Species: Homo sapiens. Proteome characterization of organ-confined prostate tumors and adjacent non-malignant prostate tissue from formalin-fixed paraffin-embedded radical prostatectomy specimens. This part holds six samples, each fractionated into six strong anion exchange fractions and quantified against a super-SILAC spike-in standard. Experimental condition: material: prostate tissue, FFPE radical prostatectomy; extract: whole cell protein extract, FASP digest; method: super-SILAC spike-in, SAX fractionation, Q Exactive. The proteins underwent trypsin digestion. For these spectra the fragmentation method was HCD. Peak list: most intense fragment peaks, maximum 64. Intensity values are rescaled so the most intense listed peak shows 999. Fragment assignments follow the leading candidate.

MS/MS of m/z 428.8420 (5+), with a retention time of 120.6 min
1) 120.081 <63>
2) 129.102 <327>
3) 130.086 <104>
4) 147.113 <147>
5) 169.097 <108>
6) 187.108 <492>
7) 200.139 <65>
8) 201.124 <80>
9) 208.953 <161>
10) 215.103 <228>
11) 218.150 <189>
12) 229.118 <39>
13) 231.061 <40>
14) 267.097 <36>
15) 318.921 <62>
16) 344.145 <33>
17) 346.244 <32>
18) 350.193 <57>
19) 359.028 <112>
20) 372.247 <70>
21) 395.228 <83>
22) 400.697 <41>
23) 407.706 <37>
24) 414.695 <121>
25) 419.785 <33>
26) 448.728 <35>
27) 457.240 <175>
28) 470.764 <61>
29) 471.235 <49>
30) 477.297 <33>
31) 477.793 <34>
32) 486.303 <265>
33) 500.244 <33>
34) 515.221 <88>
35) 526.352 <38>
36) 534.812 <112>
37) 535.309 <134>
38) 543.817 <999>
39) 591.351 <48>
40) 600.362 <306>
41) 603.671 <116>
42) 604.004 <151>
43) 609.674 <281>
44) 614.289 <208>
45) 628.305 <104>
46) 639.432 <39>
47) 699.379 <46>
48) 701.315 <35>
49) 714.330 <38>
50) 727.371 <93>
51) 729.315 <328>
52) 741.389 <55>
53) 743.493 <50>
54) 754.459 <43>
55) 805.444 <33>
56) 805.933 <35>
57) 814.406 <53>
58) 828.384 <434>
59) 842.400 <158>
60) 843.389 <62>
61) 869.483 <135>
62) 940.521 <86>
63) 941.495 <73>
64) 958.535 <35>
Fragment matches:
- 147.11: y1+ +K
- 218.15: y2+ +A
- 346.24: y3+ +K
- 743.49: y6+ +QRL
- 372.25: y6++
- 486.30: y8++ +DL
- 543.82: y9++ +D
- 600.36: y10++ +L
- 609.67: y15+++
- 215.10: b2+ +VD
- 828.38: b7+
- 414.70: b7++
- 471.24: b8++ +L
- 129.10: y1-H2O+
- 130.09: y1-NH3+
- 200.14: y2-H2O+
- 201.12: y2-NH3+
- 477.30: y8-H2O++
- 477.79: y8-NH3++
- 534.81: y9-H2O++
- 535.31: y9-NH3++
- 591.35: y10-H2O++
- 187.11: a2+
- 229.12: internal VE
- 231.06: internal DD
- 344.15: internal DVE
- 500.24: internal DVER
- 515.22: internal ERDN
Candidate: VDVERDNLLDDLQRLKAK
Confidence in the match: near certain
Bonds covered: 10 of 17
Protein: Desmin (DES, P17661)
Protein positions: 176-193
Protein's organism: Homo sapiens
Neutral mass: 2139.174 Da
Order not shown by the fragments: V1-D2, E4-N7, D11-L12, Q13-L15